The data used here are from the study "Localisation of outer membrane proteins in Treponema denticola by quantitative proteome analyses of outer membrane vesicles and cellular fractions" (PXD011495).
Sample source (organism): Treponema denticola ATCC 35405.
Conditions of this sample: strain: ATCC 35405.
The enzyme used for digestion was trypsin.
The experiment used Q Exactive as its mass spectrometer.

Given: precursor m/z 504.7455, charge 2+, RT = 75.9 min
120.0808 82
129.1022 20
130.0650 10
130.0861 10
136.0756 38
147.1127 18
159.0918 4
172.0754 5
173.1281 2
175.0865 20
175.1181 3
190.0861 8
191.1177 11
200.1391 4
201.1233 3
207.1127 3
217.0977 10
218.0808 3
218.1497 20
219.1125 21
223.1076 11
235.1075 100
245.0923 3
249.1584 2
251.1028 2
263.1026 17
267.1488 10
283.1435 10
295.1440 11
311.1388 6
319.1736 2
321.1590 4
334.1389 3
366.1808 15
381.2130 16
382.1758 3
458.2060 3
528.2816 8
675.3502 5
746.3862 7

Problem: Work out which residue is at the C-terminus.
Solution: Residue: lysine (K).

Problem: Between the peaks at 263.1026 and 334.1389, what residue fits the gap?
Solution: The residue mass of alanine (A) is 71.0371, which matches the gap of 71.0363.

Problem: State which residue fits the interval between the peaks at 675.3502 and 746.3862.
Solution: The gap equals 71.0360 and corresponds to alanine (A), which has a residue mass of 71.0371.

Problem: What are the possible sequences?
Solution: DFAFFYAK
Posterior probability: 99%

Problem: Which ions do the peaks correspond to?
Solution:
235.11	a2
120.08	F immonium
136.08	Y immonium
219.11	FA internal
129.10	y1-H2O
218.15	y2
147.11	y1
263.10	b2
381.21	y3
366.18	FAF internal
295.14	FF internal
191.12	FA-CO internal
283.14	FY-CO internal
267.15	FF-CO internal
130.09	y1-NH3
528.28	y4
746.39	y6
311.14	FY internal
675.35	y5
200.14	y2-H2O
458.21	FFY internal
382.18	FYA internal
245.09	b2-H2O
201.12	y2-NH3
334.14	b3